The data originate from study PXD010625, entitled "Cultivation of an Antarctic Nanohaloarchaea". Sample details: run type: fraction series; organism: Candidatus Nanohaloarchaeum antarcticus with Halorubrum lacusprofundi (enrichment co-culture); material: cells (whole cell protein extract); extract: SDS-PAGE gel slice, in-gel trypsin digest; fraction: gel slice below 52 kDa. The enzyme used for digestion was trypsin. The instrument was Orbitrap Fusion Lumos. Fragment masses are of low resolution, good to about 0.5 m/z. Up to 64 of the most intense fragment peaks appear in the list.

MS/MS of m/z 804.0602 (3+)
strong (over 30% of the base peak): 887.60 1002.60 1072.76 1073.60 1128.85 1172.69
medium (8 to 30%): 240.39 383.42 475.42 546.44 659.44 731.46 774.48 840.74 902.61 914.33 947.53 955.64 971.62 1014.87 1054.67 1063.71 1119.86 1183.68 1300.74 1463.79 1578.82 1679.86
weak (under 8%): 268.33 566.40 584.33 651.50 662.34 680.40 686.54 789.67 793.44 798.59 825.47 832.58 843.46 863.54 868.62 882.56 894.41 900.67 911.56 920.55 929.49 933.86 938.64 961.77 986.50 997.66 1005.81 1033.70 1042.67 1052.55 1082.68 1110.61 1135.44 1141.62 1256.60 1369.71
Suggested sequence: [Carbamidomethyl]-PLDSNFTDYKVADIDLAGWGR
Reliability: moderate, 80%
Lower-ranked matches: PLD[Carbamidomethyl]SNFTDYKVADIDLAGWGR (very weak, 5%); anything else (very weak, 15%)
These differ only in where the modification sits.
Neutral mass: 2409.159 Da
Annotation for the first candidate:
- 240.39: a2+
- 268.33: b2+
- 383.42: b3+
- 475.42: y4+
- 546.44: y5+
- 566.40: b5-H2O+
- 584.33: b5+
- 659.44: y6+
- 731.46: b6+
- 774.48: y7+
- 832.58: b7+
- 840.74: y15++
- 887.60: y8+
- 914.33: y16++
- 929.49: b8-H2O+
- 947.53: b8+
- 1002.60: y9+
- 1014.87: y18++
- 1073.60: y10+
- 1110.61: b9+
- 1119.86: y20-H2O++
- 1128.85: y20++
- 1172.69: y11+
- 1300.74: y12+
- 1463.79: y13+
- 1578.82: y14+
- 1679.86: y15+